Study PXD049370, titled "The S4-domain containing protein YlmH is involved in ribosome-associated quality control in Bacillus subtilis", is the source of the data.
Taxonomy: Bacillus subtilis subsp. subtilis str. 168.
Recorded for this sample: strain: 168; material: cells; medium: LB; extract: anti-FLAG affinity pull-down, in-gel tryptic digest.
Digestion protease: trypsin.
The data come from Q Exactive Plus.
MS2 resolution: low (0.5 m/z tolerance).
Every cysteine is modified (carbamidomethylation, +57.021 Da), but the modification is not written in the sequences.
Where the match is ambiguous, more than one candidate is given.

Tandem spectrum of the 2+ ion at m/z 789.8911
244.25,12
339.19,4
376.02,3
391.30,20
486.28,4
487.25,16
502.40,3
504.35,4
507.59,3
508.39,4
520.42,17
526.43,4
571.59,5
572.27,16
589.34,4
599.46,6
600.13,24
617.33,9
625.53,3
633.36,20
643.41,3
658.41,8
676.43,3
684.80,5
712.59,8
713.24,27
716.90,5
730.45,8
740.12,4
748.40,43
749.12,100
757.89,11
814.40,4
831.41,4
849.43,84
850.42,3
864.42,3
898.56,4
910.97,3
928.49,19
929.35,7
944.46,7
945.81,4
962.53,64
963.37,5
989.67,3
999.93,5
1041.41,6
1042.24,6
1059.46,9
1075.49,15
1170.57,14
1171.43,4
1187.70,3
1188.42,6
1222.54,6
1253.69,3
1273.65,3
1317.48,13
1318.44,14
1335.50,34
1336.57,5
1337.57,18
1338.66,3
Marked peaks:
  244.25 y2 +PK
  391.30 y3 +M(ox)
  520.42 y4 +E
  633.36 y5 +I
  748.40 y6 +D
  849.43 y7 +T
  962.53 y8 +I
  1075.49 y9 +I
  1337.57 y11 +DM(ox)
  504.35 b4
  617.33 b5 +I
  730.45 b6 +I
  1059.46 b9 +TDI
  1335.50 b11 +EM(ox)
  944.46 y8-H2O
  339.19 b3-H2O
  486.28 b4-H2O
  487.25 b4-NH3
  599.46 b5-H2O
  814.40 b7-NH3
  928.49 b8-H2O
  1170.57 b10-H2O
  589.34 a5
  850.42 y7+i
  929.35 b8-H2O+i
  963.37 y8+i
  1171.43 b10-H2O+i
  1336.57 b11+i
  1338.66 y11+i
ID: QIDM(ox)IITDIEM(ox)PK
P(correct): 99%
Calculated monoisotopic mass: 1577.7681 Da
Precursor error: -0.3 ppm
Intensity explained: 59%
Cleavages seen: 9 of 12
Protein match: Chemotaxis protein CheV (cheV, P37599)
Location: 228-240
Precursor neutral mass: 1577.768 Da
Order not shown by the fragments: Q1-I2, D3-M4, P12-K13